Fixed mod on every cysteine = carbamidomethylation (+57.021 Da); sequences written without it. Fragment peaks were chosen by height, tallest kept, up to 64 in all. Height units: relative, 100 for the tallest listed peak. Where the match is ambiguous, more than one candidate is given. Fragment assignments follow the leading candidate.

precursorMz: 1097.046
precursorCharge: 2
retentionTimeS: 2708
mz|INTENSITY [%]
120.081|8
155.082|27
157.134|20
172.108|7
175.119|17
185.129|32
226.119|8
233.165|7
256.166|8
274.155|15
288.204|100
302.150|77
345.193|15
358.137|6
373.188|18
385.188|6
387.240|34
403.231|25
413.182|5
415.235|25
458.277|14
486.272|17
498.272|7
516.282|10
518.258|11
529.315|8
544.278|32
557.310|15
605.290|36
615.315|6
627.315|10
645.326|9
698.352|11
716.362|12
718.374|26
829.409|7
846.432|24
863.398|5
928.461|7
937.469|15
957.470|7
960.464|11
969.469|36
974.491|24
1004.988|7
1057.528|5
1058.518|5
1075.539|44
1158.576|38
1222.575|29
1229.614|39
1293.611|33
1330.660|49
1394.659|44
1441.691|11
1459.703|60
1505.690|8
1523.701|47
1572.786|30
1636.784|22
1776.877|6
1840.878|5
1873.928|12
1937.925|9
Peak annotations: 175.119: y1 +R, 288.204: y2 +I, 403.231: y3 +D, 518.258: y4 +D, 605.290: y5 +S, 718.374: y6 +L, 846.432: y7 +Q, 974.491: y8 +Q, 1075.539: y9 +T, 1222.575: y10 +M(+15.99), 1293.611: y11 +A, 1394.659: y12 +T, 1523.701: y13 +E, 1636.784: y14 +I, 1840.878: y16 +GF, 1937.925: y17 +P, 969.469: y17++, 1004.988: y18++ +A, 185.129: b2 +AI, 256.166: b3 +A, 557.310: b6 +PGF, 829.409: y7-NH3, 957.470: y8-NH3, 1057.528: y9-H2O, 1058.518: y9-NH3, 1158.576: y10-CH4SO, 1229.614: y11-CH4SO, 1330.660: y12-CH4SO, 1459.703: y13-CH4SO, 1505.690: y13-H2O, 1572.786: y14-CH4SO, 1776.877: y16-CH4SO, 1873.928: y17-CH4SO, 937.469: y17-CH4SO++, 960.464: y17-H2O++, 157.134: a2, 529.315: a6, 155.082: int. PG, 226.119: int. APG, 302.150: int. PGF, 373.188: int. APGF, 415.235: int. PGFI, 544.278: int. PGFIE, 645.326: int. PGFIET, 120.081: Imm-F
Possible sequences:
  AIAPGFIETAM(+15.99)TQQLSDDIR | very strong, 99%
Modified residues: oxidation on M11
Elemental formula: C94H153N25O33S
Calculated mass: 2192.0783 Da
Bond coverage: 17 of 19
Protein: 3-oxoacyl-[acyl-carrier-protein] reductase (fabG, A0A0H5BA35)
Position in protein: 183-202
Taxon: Prevotella intermedia
Neutral mass: 2192.077 Da
Cleavage: one end was not made by the enzyme

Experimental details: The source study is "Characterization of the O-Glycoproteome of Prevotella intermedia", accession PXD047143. The material is from Prevotella intermedia ATCC 25611 = DSM 20706. Prevotella intermedia was fractionated into membrane, soluble, detergent-extracted inner membrane and outer membrane vesicle samples to characterise its O-glycoproteome. Some membrane and vesicle samples were partially deglycosylated with trifluoromethanesulfonic acid. Proteins were separated by SDS-PAGE into 12 gel segments, digested and analysed by LC-MS/MS. Proteins were proteolysed with trypsin. The peptide ions were fragmented by HCD; the mass spectrometer was Orbitrap Fusion Lumos.